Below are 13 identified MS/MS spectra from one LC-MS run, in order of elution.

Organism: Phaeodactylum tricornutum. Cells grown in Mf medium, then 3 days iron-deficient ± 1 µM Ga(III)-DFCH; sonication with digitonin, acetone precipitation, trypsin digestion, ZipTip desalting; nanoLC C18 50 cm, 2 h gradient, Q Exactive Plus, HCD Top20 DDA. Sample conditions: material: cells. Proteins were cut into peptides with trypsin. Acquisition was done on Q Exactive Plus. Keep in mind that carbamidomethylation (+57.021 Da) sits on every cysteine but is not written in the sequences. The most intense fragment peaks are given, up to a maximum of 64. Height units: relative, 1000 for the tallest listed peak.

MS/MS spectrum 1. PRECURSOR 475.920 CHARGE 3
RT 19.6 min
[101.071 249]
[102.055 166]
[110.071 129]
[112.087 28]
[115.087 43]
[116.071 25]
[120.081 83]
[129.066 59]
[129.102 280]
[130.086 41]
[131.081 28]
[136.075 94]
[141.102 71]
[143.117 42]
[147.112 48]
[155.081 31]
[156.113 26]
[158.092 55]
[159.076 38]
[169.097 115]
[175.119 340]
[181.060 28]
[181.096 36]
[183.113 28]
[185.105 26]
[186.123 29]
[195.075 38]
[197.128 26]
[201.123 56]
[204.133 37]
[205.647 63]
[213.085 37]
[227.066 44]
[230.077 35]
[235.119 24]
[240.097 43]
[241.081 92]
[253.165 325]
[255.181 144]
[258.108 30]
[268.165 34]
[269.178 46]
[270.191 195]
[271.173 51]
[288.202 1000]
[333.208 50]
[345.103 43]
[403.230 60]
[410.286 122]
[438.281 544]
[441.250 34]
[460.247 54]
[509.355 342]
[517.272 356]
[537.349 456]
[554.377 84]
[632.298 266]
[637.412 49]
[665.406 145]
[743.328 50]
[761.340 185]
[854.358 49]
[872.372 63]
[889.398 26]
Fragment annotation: imm Q at 101.071, imm E at 102.055, imm R-NH3 at 112.087, int(PA-CO) at 141.102, y1-NH3 at 158.092, int(PA) at 169.097, y1 at 175.119, int(DGG) at 230.077, int(QE-H2O) at 240.097, b2-NH3 at 253.165, int(QE) at 258.108, int(PAV) at 268.165, b5++ at 269.178, b2 at 270.191, y2-NH3 at 271.173, y2 at 288.202, b6++ at 333.208, int(DGGD) at 345.103, y3 at 403.230, a4 at 410.286, b4 at 438.281, y4 at 460.247, a5 at 509.355, y5 at 517.272, b5 at 537.349, y6 at 632.298, a6 at 637.412, b6 at 665.406, y7-H2O at 743.328, y7 at 761.340, y8-NH3 at 872.372, y8 at 889.398
Candidate: IRPAVQEDGGDIR
Estimated confidence: almost certain
Monoisotopic mass: 1424.7372 Da
Bonds covered: 10 of 12
Protein: Scaffold protein Nfu/NifU N-terminal domain-containing protein (PTTT1_LOCUS37186, A0A8J9X7F5)
Location: 136-148
Measured neutral mass: 1424.738 Da

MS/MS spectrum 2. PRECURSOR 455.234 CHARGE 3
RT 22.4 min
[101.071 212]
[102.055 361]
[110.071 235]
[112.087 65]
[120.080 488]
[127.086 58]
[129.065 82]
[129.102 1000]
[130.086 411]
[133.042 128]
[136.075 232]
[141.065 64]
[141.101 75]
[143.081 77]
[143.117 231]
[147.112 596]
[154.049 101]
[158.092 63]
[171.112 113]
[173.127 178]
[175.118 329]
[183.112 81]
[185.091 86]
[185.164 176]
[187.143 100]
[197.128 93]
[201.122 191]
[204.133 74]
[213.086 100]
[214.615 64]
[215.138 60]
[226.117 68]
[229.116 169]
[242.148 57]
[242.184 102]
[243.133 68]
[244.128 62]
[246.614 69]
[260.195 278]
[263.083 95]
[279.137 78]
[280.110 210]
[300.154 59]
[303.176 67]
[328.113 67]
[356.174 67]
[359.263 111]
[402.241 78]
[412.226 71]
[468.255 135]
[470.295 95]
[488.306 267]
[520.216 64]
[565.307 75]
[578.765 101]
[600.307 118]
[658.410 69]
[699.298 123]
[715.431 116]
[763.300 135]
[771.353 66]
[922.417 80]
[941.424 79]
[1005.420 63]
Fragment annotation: imm E at 102.055, imm R-NH3 at 112.087, y1-H2O at 129.102, y1-NH3 at 130.086, y1 at 147.112, y2-H2O at 242.184, y2 at 260.195, int(GLE) at 300.154, y3 at 359.263, y4-H2O at 470.295, y4 at 488.306, b4 at 520.216, y10++ at 565.307, y6 at 658.410, b7-CH4SO at 699.298, y7 at 715.431, b7 at 763.300, b9-CH4SO at 941.424, b9 at 1005.420
Candidate: SM(+15.99)REEGGLEVIK
Estimated confidence: almost certain
Monoisotopic mass: 1362.6813 Da
Bonds covered: 9 of 11
Protein: Glutamine synthetase (PTTT1_LOCUS15412, A0A8J9X178)
Location: 217-228
Measured neutral mass: 1362.680 Da

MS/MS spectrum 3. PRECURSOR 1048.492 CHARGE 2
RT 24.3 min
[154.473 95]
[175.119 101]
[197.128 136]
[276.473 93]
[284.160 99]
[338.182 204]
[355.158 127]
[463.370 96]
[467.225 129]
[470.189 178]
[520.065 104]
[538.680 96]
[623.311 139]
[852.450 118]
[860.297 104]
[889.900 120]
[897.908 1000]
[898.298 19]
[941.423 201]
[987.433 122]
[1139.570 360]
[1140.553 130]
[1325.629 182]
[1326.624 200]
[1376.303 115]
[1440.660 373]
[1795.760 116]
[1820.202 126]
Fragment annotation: y1 at 175.119, b2-H2O at 197.128, b3-H2O at 284.160, y2 at 338.182, int(PGAE) at 355.158, y3 at 467.225, int(PGAED) at 470.189, y5 at 623.311, y7 at 852.450, y17++ at 897.908, y18++ at 941.423, y10 at 1139.570, y12 at 1325.629, y12 isotope at 1326.624, y13 at 1440.660
Candidate: LTSPGAEDGEGETTKGVEYR
Estimated confidence: almost certain
Monoisotopic mass: 2094.9706 Da
Bonds covered: 10 of 19
Protein: Uncharacterized protein (PHATR_54197, B5Y5F3)
Location: 156-175
Measured neutral mass: 2094.969 Da

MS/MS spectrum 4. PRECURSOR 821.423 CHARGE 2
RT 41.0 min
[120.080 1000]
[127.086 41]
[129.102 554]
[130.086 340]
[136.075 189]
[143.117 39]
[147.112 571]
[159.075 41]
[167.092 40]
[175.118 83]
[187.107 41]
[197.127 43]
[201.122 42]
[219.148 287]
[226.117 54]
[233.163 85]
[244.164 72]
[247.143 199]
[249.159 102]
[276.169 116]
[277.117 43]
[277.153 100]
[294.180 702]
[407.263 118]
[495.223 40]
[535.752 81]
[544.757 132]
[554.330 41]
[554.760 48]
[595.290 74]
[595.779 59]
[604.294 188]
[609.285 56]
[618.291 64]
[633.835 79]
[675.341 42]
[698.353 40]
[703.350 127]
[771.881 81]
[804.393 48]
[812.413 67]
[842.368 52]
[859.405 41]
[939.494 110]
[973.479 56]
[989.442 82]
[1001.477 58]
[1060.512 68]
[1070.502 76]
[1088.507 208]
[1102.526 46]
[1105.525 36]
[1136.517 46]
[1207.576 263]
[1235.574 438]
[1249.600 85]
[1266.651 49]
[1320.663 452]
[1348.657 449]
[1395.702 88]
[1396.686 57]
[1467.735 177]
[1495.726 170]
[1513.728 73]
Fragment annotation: imm F at 120.080, y1-H2O at 129.102, y1-NH3 at 130.086, y1 at 147.112, a2 at 219.148, b2 at 247.143, y2-H2O at 276.169, int(FE) at 277.117, y2-NH3 at 277.153, y2 at 294.180, y3 at 407.263, b10-H2O++ at 535.752, b10++ at 544.757, y4 at 554.330, b11-H2O++ at 609.285, b11++ at 618.291, y11++ at 633.835, y12++ at 698.353, b6 at 703.350, y13++ at 771.881, precursor-H2O++ at 812.413, y8 at 939.494, a9 at 973.479, b9 at 1001.477, a10 at 1060.512, b10-H2O at 1070.502, b10 at 1088.507, a11 at 1207.576, b11 at 1235.574, y11 at 1266.651, a12 at 1320.663, b12 at 1348.657, y12 at 1395.702, a13 at 1467.735, b13 at 1495.726
Candidate: VFEGNRPSNSFLFK
Estimated confidence: almost certain
Monoisotopic mass: 1640.8311 Da
Bonds covered: 9 of 13
Protein: Glucose-6-phosphate isomerase (GPI, A5XB29)
Location: 468-481
Measured neutral mass: 1640.831 Da

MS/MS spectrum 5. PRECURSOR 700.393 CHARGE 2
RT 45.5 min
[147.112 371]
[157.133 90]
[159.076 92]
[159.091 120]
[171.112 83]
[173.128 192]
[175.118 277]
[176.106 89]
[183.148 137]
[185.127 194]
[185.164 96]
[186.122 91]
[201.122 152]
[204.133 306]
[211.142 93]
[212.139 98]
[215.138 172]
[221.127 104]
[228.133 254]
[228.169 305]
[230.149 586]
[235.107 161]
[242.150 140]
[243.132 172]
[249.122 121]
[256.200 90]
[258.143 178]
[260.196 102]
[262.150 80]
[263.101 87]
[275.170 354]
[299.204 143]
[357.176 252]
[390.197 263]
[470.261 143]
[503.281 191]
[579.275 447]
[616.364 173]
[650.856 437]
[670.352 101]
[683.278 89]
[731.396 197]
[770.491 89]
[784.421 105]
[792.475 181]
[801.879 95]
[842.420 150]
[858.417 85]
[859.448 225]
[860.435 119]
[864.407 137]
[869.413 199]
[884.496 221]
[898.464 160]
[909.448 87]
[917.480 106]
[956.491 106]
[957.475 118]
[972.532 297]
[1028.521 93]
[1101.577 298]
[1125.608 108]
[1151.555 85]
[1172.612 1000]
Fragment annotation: y1 at 147.112, y2-H2O at 186.122, y2 at 204.133, b2-NH3 at 211.142, int(EL-CO) at 215.138, b2 at 228.169, int(LQ) at 242.150, int(EL) at 243.132, y3-NH3 at 258.143, y3 at 275.170, b3 at 299.204, int(LQD) at 357.176, y4 at 390.197, int(LQDL) at 470.261, y5 at 503.281, y6 at 616.364, y12++ at 650.856, y7 at 731.396, b7 at 784.421, y8-NH3 at 842.420, y8 at 859.448, y9 at 972.532, y10 at 1101.577, b10 at 1125.608, y11 at 1172.612
Candidate: VKAELQDLLDAGK
Estimated confidence: almost certain
Monoisotopic mass: 1398.7718 Da
Bonds covered: 12 of 12
Protein: peptide-methionine (S)-S-oxide reductase (PHATRDRAFT_17362, B7FP23)
Location: 124-136
Measured neutral mass: 1398.771 Da

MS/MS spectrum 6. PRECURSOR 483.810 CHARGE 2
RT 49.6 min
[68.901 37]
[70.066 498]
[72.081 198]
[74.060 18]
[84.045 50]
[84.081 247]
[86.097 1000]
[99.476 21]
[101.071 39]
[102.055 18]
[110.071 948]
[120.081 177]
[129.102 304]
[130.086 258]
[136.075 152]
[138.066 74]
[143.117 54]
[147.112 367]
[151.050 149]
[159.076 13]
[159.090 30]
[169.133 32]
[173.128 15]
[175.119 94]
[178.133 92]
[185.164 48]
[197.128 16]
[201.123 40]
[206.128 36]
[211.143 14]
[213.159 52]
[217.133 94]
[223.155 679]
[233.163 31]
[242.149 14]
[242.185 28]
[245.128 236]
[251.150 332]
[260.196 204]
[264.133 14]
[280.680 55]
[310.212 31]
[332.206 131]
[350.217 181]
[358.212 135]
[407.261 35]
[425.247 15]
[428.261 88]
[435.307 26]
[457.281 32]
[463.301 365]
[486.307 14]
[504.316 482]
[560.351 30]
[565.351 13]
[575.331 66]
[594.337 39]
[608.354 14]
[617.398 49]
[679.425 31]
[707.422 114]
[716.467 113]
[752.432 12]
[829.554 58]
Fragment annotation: imm P at 70.066, imm V at 72.081, imm K-NH3 at 84.081, imm L/I at 86.097, imm H at 110.071, imm F at 120.081, y1-H2O at 129.102, y1-NH3 at 130.086, y1 at 147.112, int(IV-CO) at 185.164, int(IP) at 211.143, int(IV) at 213.159, int(PF-CO) at 217.133, a2 at 223.155, y2-H2O at 242.185, int(PF) at 245.128, b2 at 251.150, y2 at 260.196, b5++ at 280.680, int(VIP) at 310.212, b3-H2O at 332.206, b3 at 350.217, int(IPF) at 358.212, y3 at 407.261, a4 at 435.307, int(VIPF) at 457.281, b4 at 463.301, y4-H2O at 486.307, y4 at 504.316, b5 at 560.351, y5 at 617.398, a6 at 679.425, b6 at 707.422, y6 at 716.467, y7 at 829.554
Candidate: HIVIPFLK
Estimated confidence: almost certain
Monoisotopic mass: 965.6062 Da
Bonds covered: 7 of 7
Measured neutral mass: 965.605 Da

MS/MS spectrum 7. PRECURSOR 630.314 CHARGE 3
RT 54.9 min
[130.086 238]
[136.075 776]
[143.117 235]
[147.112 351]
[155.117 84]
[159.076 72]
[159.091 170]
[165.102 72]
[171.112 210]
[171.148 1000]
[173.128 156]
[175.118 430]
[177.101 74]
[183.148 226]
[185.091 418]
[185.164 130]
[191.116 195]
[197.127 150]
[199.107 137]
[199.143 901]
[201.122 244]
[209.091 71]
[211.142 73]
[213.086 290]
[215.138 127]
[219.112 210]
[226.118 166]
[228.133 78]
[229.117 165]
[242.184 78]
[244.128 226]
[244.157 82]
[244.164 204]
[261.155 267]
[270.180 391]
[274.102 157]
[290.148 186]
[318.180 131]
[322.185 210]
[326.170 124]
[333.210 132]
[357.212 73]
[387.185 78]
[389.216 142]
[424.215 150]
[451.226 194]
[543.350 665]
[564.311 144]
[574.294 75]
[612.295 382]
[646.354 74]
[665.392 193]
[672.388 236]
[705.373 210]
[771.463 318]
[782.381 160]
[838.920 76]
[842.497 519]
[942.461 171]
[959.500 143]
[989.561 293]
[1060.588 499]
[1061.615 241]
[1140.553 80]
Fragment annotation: y1-NH3 at 130.086, imm Y at 136.075, y1 at 147.112, a2 at 185.091, b2 at 213.086, y2-NH3 at 244.128, y2 at 261.155, b3 at 326.170, y3 at 424.215, y12++ at 782.381, y13++ at 838.920
Candidate: DPLTARPYEQFFYNK
Estimated confidence: highly likely
Monoisotopic mass: 1887.9155 Da
Bonds covered: 5 of 14
Protein: Sidoreflexin (PTTT1_LOCUS8710, A0A8J9SXF3)
Location: 309-323
Measured neutral mass: 1887.920 Da
Another precursor seems to contribute: VVAFAVEPLSVK (2+), giving b2 at 199.143, b3 at 270.180, y3 at 333.210, y5 at 543.350, y6 at 672.388, y8 at 842.497, y9 at 989.561

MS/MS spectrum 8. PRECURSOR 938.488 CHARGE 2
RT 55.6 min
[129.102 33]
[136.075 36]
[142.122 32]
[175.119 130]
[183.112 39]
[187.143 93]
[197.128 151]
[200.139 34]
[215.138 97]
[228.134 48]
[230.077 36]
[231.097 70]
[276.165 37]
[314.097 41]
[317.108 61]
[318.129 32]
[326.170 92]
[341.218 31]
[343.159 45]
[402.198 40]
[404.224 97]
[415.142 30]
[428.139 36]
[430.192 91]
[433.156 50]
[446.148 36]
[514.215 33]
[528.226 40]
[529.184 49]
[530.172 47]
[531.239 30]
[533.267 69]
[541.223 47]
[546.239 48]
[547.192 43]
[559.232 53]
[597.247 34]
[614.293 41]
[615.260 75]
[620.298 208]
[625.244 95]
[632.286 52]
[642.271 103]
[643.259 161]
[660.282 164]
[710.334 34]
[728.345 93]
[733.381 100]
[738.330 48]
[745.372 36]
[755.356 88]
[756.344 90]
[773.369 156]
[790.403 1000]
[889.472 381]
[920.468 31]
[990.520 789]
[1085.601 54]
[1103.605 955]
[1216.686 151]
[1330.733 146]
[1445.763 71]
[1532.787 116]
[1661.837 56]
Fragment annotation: y1 at 175.119, a2 at 187.143, b2-H2O at 197.128, int(NI-CO) at 200.139, b2 at 215.138, int(NI) at 228.134, int(DN) at 230.077, int(TE) at 231.097, y2 at 276.165, int(SDN) at 317.108, int(TES) at 318.129, b3-H2O at 326.170, int(NIL) at 341.218, int(DNI) at 343.159, y3 at 404.224, int(SDNI) at 430.192, int(TESD) at 433.156, int(ESDN) at 446.148, b5-H2O at 528.226, y4 at 533.267, b5 at 546.239, y5 at 620.298, a6 at 632.286, b6-H2O at 642.271, b6-NH3 at 643.259, b6 at 660.282, y6 at 733.381, a7 at 745.372, b7-H2O at 755.356, b7-NH3 at 756.344, b7 at 773.369, y7 at 790.403, y8 at 889.472, y9 at 990.520, y10-H2O at 1085.601, y10 at 1103.605, y11 at 1216.686, y12 at 1330.733, y13 at 1445.763, y14 at 1532.787, y15 at 1661.837
Candidate: ITESDNILTVGLSEQTR
Estimated confidence: almost certain
Monoisotopic mass: 1874.9585 Da
Bonds covered: 15 of 16
Protein: Large ribosomal subunit protein uL6c (rpl6, A0T0J3)
Location: 43-59
Measured neutral mass: 1874.961 Da

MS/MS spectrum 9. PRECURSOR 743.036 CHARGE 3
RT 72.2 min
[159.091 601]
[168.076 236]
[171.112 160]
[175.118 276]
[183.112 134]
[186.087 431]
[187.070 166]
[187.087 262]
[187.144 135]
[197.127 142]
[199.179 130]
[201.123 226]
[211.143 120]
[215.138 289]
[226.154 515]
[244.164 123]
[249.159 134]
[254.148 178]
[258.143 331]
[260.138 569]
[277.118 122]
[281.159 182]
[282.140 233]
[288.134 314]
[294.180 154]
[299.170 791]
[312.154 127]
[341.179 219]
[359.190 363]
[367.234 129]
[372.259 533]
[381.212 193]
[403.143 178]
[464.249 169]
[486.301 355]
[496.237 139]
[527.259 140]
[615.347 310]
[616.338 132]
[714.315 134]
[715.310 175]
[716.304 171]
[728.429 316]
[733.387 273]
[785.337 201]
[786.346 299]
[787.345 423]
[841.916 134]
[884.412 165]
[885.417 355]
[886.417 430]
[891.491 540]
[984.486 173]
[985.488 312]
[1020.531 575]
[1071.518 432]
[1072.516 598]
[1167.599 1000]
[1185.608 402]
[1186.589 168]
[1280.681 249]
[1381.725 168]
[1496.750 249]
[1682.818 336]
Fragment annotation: imm W at 159.091, int(GI) at 171.112, int(GE) at 187.070, int(IT-CO) at 187.144, int(IT-H2O) at 197.127, int(IT) at 215.138, int(PK) at 226.154, b3 at 258.143, int(TW-CO) at 260.138, int(FE) at 277.118, int(TW) at 288.134, y5-H2O++ at 299.170, b4-H2O at 341.179, b4 at 359.190, y3 at 372.259, int(GEDT) at 403.143, y4 at 486.301, b5-H2O at 527.259, y5 at 615.347, y6 at 728.429, y14++ at 841.916, y7 at 891.491, y8 at 1020.531, y9 at 1167.599, y10 at 1280.681, y11 at 1381.725, y12 at 1496.750, y14 at 1682.818
Candidate: SGITWGEDTLFEYLENPKK
Estimated confidence: almost certain
Monoisotopic mass: 2226.0845 Da
Bonds covered: 13 of 18
Protein: Cytochrome c domain-containing protein (PTTT1_LOCUS8145, A0A8J9SZX4)
Location: 55-73
Measured neutral mass: 2226.086 Da

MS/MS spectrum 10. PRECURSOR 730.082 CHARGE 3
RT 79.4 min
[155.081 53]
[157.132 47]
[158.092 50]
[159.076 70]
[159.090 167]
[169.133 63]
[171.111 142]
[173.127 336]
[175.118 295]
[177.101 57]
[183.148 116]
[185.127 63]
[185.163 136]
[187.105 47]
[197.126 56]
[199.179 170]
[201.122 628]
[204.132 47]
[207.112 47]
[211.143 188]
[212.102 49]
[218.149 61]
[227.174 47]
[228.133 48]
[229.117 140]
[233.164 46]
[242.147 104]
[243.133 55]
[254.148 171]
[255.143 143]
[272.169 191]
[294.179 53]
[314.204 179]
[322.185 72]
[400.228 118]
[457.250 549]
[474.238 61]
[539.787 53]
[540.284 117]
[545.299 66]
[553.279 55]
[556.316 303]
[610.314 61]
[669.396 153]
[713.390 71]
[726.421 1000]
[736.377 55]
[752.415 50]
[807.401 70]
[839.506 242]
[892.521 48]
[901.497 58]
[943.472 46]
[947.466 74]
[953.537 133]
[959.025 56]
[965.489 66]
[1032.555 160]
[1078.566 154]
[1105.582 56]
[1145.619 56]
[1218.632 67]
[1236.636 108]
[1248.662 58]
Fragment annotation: int(LA-CO) at 157.132, y1-NH3 at 158.092, b2 at 159.076, int(LG) at 171.111, int(SL-CO) at 173.127, y1 at 175.118, int(IP-CO) at 183.148, int(LA) at 185.127, int(LL-CO) at 199.179, int(SL) at 201.122, int(IP) at 211.143, int(LL) at 227.174, b3-H2O at 254.148, y2-NH3 at 255.143, y2 at 272.169, y3 at 400.228, y4 at 457.250, b11++ at 539.787, y5 at 556.316, y6 at 669.396, y7 at 726.421, y8 at 839.506, y18-H2O++ at 901.497, b20++ at 959.025, b11 at 1078.566, b13-H2O at 1218.632, b13 at 1236.636
Candidate: GTIPLMGHSLASALLGLVGQPR
Estimated confidence: almost certain
Monoisotopic mass: 2187.2198 Da
Bonds covered: 11 of 21
Protein: Mitochondrial carrier (PTTT1_LOCUS53234, A0A8J9X8P5)
Location: 180-201
Measured neutral mass: 2187.224 Da

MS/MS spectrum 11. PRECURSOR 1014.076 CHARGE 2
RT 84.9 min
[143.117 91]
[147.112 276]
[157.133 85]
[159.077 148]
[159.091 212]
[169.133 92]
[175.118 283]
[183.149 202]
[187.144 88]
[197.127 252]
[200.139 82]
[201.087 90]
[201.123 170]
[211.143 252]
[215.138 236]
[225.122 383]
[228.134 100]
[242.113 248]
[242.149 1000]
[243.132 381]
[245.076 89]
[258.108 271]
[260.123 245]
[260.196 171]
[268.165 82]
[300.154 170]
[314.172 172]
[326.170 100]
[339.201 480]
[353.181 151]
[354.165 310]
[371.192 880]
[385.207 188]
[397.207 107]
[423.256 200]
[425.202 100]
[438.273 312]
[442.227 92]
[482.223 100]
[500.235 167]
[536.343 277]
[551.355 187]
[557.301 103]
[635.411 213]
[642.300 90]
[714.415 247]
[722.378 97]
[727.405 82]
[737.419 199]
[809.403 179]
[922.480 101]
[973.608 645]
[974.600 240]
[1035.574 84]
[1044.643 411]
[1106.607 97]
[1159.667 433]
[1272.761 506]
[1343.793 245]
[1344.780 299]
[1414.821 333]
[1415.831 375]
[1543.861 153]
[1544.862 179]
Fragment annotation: y1 at 147.112, int(PL-CO) at 183.149, int(QV-CO) at 200.139, int(EA) at 201.087, int(PL) at 211.143, int(EL-CO) at 215.138, b2-NH3 at 225.122, int(QV) at 228.134, b2 at 242.149, int(EL) at 243.132, int(QE) at 258.108, y2 at 260.196, int(ALD) at 300.154, int(LEA) at 314.172, int(PLQ) at 339.201, b3-H2O at 353.181, b3-NH3 at 354.165, b3 at 371.192, int(LEAA) at 385.207, int(LDAP) at 397.207, y3 at 423.256, int(PLQV) at 438.273, int(QELE) at 500.235, y4 at 536.343, int(PLQVL) at 551.355, y5 at 635.411, int(PLQVLY) at 714.415, y8 at 973.608, y9 at 1044.643, y10 at 1159.667, y11 at 1272.761, y12 at 1343.793, y13 at 1414.821, y13 isotope at 1415.831, y14 at 1543.861, y14 isotope at 1544.862
Candidate: LQELEAALDAPLQVLYLK
Estimated confidence: almost certain
Monoisotopic mass: 2026.1350 Da
Bonds covered: 14 of 17
Protein: Uncharacterized protein (PTTT1_LOCUS23525, A0A8J9X434)
Location: 119-136
Measured neutral mass: 2026.137 Da

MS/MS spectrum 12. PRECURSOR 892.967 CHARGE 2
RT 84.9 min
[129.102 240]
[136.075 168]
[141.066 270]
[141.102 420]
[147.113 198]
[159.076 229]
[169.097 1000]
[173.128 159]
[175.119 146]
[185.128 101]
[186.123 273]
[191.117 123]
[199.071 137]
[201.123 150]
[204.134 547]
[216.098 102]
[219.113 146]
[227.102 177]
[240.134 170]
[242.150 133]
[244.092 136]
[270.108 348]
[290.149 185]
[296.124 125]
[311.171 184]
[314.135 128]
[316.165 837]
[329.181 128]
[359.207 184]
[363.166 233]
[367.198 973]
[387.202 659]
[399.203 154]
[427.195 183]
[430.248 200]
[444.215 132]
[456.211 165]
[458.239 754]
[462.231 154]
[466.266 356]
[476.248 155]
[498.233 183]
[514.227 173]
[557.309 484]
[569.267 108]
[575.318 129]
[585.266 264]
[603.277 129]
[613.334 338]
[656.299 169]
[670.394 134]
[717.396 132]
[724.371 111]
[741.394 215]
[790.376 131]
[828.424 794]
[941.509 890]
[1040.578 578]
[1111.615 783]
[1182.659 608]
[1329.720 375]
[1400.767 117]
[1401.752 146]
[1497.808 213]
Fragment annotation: y1-H2O at 129.102, imm Y at 136.075, b2-H2O at 141.066, int(PA-CO) at 141.102, y1 at 147.113, b2 at 159.076, int(PA) at 169.097, int(LS-CO) at 173.128, y2-H2O at 186.123, int(AF-CO) at 191.117, int(LS) at 201.123, y2 at 204.134, int(SQ) at 216.098, int(AF) at 219.113, int(EP) at 227.102, int(AAV) at 242.150, b3-H2O at 270.108, int(AFA) at 290.149, int(SEP-H2O) at 296.124, int(LSQ-H2O) at 311.171, int(SEP) at 314.135, int(PAF) at 316.165, int(LSQ) at 329.181, int(SQF) at 363.166, y3 at 367.198, int(PAFA) at 387.202, b5 at 456.211, int(PAFAA) at 458.239, y4 at 466.266, int(LSQF) at 476.248, int(PAFAAV) at 557.309, b6-H2O at 585.266, b6 at 603.277, y5 at 613.334, b7-H2O at 656.299, y6-NH3 at 724.371, y6 at 741.394, y7 at 828.424, y8 at 941.509, y9 at 1040.578, y10 at 1111.615, y11 at 1182.659, y12 at 1329.720, y13 at 1400.767, y14 at 1497.808
Candidate: ASEPAFAAVLSQFVYGK
Estimated confidence: almost certain
Monoisotopic mass: 1783.9145 Da
Bonds covered: 15 of 16
Protein: Phosphoenolpyruvate/phosphate translocator (Tpt1, Q84XB7)
Location: 182-198
Measured neutral mass: 1783.919 Da

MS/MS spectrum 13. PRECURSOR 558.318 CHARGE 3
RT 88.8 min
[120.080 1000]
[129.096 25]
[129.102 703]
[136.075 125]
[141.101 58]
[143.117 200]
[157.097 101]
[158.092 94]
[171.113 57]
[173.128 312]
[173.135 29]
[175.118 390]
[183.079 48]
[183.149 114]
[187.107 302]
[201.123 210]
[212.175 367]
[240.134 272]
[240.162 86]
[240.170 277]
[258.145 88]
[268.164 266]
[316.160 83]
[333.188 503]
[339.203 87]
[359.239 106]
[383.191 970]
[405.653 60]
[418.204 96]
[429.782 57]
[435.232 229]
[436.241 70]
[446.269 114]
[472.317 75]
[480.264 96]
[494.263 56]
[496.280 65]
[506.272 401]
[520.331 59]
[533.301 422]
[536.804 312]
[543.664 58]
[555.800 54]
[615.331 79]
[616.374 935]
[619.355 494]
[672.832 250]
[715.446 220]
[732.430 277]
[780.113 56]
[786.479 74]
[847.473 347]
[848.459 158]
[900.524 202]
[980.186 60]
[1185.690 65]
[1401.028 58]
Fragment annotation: a2 at 129.102, b2 at 157.097, y1-NH3 at 158.092, y1 at 175.118, b3-H2O at 240.134, b3 at 258.145, b4-H2O at 339.203, y3 at 359.239, y4 at 472.317, y6 at 616.374, y7 at 715.446, y8 at 786.479, y9 at 900.524, y12 at 1185.690
Candidate: GVTVMSVVNAVGSLIAR
Estimated confidence: almost certain
Monoisotopic mass: 1671.9342 Da
Bonds covered: 10 of 16
Protein: Glutamine--fructose-6-phosphate aminotransferase [isomerizing] (GFA1, B7G6T5)
Location: 356-372
Measured neutral mass: 1671.932 Da